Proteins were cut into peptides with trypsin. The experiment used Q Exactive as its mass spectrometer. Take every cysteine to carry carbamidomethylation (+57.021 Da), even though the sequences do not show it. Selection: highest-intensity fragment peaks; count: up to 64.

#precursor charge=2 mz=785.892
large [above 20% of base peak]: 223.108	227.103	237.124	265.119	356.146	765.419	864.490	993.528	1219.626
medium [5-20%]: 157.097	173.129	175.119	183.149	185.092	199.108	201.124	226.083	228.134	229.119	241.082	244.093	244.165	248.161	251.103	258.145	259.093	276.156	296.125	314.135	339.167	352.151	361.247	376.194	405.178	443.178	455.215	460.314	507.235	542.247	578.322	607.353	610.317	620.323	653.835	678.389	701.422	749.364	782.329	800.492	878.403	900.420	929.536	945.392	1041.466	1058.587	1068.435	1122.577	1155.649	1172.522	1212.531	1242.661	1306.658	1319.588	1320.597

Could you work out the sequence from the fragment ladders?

In neutral form, the 2+ precursor at m/z 785.892 has a mass of 1569.769 Da.

y ladder (C-terminus first), start = water + proton (19.018):
y2 248.161: +229.143 = a gap that fits K + T (order open)
y3 361.247: +113.086 = L/I
y4 460.314: +99.067 = V
y5 607.353: +147.039 = M(+15.99)
y6 678.389: +71.036 = A
y7 765.419: +87.030 = S
y8 864.490: +99.071 = V
y9 993.528: +129.038 = E
y10 1122.577: +129.049 = E
y11 1219.626: +97.049 = P
y12 1306.658: +87.032 = S
Last y ion to whole peptide (MH+): 264.12 = a gap that fits T + Y (order open)

b series, reading in from the N-terminus, initial value a proton (1.007):
b2 265.119: +264.112 = a gap that fits T + Y (order open)
b3 352.151: +87.032 = S

Sequence with mass gaps: {264.112}SPEEVSAM(+15.99)VL{229.143}. L stands for leucine or isoleucine, which have the same mass.

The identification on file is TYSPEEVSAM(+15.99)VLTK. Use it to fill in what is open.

TY weighs 264.111, for the gap of 264.112.
TK weighs 229.143, for the gap of 229.143.
Total: 1569.760 Da calculated, 1569.769 Da from the precursor.

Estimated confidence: very high, 99%
Fragment annotation: 248.161 [y2], 361.247 [y3], 460.314 [y4], 607.353 [y5], 678.389 [y6], 765.419 [y7], 864.490 [y8], 993.528 [y9], 1122.577 [y10], 1219.626 [y11], 610.317 [y11++], 1306.658 [y12], 653.835 [y12++], 265.119 [b2], 352.151 [b3], 701.422 [y7-CH4SO], 800.492 [y8-CH4SO], 929.536 [y9-CH4SO], 578.322 [y11-CH4SO++], 1242.661 [y12-CH4SO], 237.124 [a2], 157.097 [int SP-CO], 185.092 [int SP], 199.108 [int PE-CO], 201.124 [int EV-CO], 223.108 [int YS-CO], 227.103 [int PE], 229.119 [int EV], 241.082 [int EE-H2O], 251.103 [int YS], 258.145 [int VSA], 259.093 [int EE], 296.125 [int SPE-H2O], 314.135 [int SPE], 356.146 [int PEE], 405.178 [int VSAM(+15.99)], 443.178 [int SPEE], 455.215 [int PEEV], 542.247 [int PEEVS]